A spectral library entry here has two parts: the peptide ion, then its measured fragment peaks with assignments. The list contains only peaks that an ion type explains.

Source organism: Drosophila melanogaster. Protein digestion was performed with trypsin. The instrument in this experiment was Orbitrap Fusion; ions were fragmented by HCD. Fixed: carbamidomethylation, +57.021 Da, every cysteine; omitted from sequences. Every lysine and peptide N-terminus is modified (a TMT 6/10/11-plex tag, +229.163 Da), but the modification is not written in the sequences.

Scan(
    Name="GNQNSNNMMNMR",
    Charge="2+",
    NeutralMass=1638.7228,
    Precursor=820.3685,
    masses=np.array([1089.486, 958.449, 941.423, 930.462, 844.410, 811.854, 643.335, 529.291, 403.174, 401.234, 287.191, 230.170, 175.119, 158.092]),
    heights=np.array([14, 30, 11, 9, 12, 15, 10, 8, 10, 15, 15, 100, 46, 10]),
    ion=["b8+", "b7+", "b7-NH3+", "a7+", "b6+", "parent-NH3++", "b4+", "b3+", "y3-NH3+", "b2+", "b1+", "tag ion", "y1+", "y1-NH3+"]
)
Certainty: 0.99

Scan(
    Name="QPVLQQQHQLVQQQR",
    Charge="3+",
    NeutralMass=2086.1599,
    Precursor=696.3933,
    masses=np.array([2087.158, 1164.628, 900.506, 899.505, 771.446, 667.433, 554.350, 526.355, 358.228, 230.170, 175.119, 110.071]),
    heights=np.array([15, 16, 34, 32, 30, 38, 36, 16, 56, 48, 26, 100]),
    ion=["parent+", "y9+", "y7+ isotope", "y7+", "y6+", "b4+", "b3+", "a3+", "b1+", "tag ion", "y1+", "immonium H"]
)
Certainty: 0.99

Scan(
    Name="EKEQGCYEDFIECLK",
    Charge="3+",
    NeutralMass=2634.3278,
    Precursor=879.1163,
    masses=np.array([1597.755, 1282.653, 1153.610, 1038.584, 993.980, 929.458, 891.516, 872.915, 845.512, 799.381, 790.377, 778.432, 760.423, 741.868, 677.346, 649.390, 595.815, 515.801, 489.359, 487.288, 423.260, 376.275, 359.212, 230.169, 136.075, 120.081]),
    heights=np.array([9, 5, 8, 13, 4, 7, 14, 21, 5, 100, 5, 33, 5, 13, 10, 22, 19, 5, 17, 6, 7, 32, 5, 33, 7, 7]),
    ion=["b9+", "y8+", "y7+", "y6+", "b12++", "b11++", "y5+", "b10++", "b3+", "b9++", "b9-H2O++", "y4+", "y4-H2O+", "b8++", "b7++", "y3+", "b6++", "b5++", "y2+", "b4++", "b3++", "y1+", "b1+", "tag ion", "immonium Y", "immonium F"]
)
Certainty: 0.99

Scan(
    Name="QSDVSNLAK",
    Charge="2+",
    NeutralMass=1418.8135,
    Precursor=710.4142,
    masses=np.array([1062.602, 1044.551, 975.566, 973.513, 860.539, 860.430, 842.418, 761.469, 746.388, 701.900, 701.408, 674.438, 659.357, 657.412, 560.396, 560.287, 447.313, 445.260, 376.275, 358.228, 330.234, 230.169]),
    heights=np.array([15, 15, 7, 14, 13, 22, 5, 18, 9, 9, 5, 8, 11, 5, 6, 48, 18, 5, 35, 20, 9, 100]),
    ion=["y8+", "b8+", "y7+", "b7+", "y6+", "b6+", "b6-H2O+", "y5+", "b5+", "parent-NH3++", "parent-H2O++", "y4+", "b4+", "y4-NH3+", "y3+", "b3+", "y2+", "b2+", "y1+", "b1+", "a1+", "tag ion"]
)
Certainty: 0.99